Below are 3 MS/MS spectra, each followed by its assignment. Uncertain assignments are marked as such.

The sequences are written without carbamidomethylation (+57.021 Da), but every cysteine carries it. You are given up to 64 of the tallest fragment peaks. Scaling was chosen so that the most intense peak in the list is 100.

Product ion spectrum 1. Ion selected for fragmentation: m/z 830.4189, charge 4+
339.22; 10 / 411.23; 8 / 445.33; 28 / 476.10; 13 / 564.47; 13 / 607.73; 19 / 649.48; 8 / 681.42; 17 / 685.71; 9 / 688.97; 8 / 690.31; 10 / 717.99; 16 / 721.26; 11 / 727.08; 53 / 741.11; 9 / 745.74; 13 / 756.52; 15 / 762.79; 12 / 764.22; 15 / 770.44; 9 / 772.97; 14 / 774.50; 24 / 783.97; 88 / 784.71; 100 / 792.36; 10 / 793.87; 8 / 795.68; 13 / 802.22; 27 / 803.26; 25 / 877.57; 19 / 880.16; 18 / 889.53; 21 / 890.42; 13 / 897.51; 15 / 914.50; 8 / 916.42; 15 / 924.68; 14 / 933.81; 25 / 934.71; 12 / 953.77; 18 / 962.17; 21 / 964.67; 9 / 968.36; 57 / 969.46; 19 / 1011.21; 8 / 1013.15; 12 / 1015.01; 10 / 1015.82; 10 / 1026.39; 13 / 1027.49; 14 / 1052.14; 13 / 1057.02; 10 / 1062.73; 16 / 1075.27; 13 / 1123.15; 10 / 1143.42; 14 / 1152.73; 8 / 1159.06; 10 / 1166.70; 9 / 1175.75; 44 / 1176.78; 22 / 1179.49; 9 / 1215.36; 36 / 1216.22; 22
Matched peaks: 721.26 is y7, 792.36 is y8, 889.53 is y9, 727.08 is y15 2+, 897.51 is y18 2+, 1027.49 is y20 2+, 685.71 is y20 3+, 1175.75 is y23 2+, 784.71 is y23 3+, 681.42 is b6, 968.36 is b9, 877.57 is b16 2+, 1011.21 is b19 2+, 1075.27 is b20 2+, 1159.06 is b22 2+, 1215.36 is b23 2+, 411.23 is b8-H2O 2+, 774.50 is y8-H2O or y16-H2O 2+, 890.42 is y9 13C, 969.46 is b9 13C
Best hit: VHVSEEGTEPEAM(+15.99)LQ(+0.98)VLGPKPALPAGTEDTAK
Assignment confidence: leaning
Competing matches: VHVSEEGTEPEAM(+15.99)LQVLGPKPALPAGTEDTAK isolated at M+1 (doubtful)
Observed mass: 3317.646 Da

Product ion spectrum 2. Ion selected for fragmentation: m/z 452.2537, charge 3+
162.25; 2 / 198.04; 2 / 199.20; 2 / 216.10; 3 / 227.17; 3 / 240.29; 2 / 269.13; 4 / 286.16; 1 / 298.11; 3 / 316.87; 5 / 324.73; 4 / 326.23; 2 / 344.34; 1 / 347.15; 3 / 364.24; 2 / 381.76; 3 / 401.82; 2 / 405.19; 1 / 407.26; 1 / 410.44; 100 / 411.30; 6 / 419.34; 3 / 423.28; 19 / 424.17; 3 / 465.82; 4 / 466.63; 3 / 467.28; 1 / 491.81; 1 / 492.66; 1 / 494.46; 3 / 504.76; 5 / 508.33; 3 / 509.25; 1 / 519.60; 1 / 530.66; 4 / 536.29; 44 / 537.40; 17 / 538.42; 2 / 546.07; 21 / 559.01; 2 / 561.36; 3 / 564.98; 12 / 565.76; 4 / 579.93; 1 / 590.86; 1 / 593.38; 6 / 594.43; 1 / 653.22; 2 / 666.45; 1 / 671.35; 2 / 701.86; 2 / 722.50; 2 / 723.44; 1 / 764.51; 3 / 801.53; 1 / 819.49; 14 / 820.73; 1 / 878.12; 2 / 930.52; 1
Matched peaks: 347.15 is y3, 494.46 is y4, 593.38 is y5, 722.50 is y6, 819.49 is y7, 410.44 is y7 2+, 423.28 is b3, 536.29 is b4, 381.76 is b6 2+, 504.76 is b8 2+, 561.36 is b9 2+, 216.10 is y2-H2O, 508.33 is a4, 424.17 is b3 13C, 537.40 is b4 13C, 594.43 is y5 13C
Best hit: (+27.99)-RTHLPEVFLSK
Assignment confidence: fairly confident
Elemental formula: C62H99N17O17 | Backbone bonds with an ion: 7 of 10 | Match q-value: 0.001 | Observed mass: 1353.739 Da

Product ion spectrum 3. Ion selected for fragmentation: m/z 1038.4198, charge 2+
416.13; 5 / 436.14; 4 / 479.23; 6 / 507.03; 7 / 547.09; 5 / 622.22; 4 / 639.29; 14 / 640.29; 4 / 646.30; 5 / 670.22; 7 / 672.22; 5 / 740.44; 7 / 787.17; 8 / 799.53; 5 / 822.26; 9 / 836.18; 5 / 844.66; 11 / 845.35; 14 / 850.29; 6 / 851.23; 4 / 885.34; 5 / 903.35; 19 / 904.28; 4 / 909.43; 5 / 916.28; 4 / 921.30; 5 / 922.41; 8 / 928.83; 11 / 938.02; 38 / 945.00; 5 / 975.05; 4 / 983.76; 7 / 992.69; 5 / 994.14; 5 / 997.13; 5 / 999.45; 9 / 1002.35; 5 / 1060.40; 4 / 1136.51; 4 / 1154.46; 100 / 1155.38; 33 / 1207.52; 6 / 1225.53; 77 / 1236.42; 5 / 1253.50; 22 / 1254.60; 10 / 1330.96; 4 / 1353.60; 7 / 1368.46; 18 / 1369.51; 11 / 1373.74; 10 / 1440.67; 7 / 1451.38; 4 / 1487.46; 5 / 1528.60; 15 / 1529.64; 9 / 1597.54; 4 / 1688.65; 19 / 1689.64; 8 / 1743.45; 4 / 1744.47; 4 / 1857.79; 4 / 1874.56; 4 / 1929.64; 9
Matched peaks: 670.22 is y5, 799.53 is y6, 999.45 is y8, 1225.53 is y10, 1353.60 is y11, 1440.67 is y12, 922.41 is y15 2+, 507.03 is b4, 639.29 is b11 2+, 1929.64 is b16, 1207.52 is y10-H2O, 1060.40 is b9-NH3, 479.23 is a4
Best hit: (+27.99)-GFNCESKPEAEETCFDK
Assignment confidence: fairly confident
Elemental formula: C86H126N22O34S2 | Backbone bonds with an ion: 9 of 16 | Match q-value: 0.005 | Observed mass: 2074.825 Da

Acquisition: The specimen is from Homo sapiens. Plasma immunodepleted of 14 abundant proteins (MARS-14), acetone precipitated, S-Trap trypsin digestion; nanoLC (125 min gradient, C18) on Orbitrap Elite, label-free quantification with MaxQuant. Conditions of this sample: material: blood plasma, immunodepleted of 14 abundant proteins. Enzyme: trypsin. The fragmentation method was CID, and the measurements were made on LTQ Orbitrap Elite. Fragment m/z values are accurate only to about 0.5.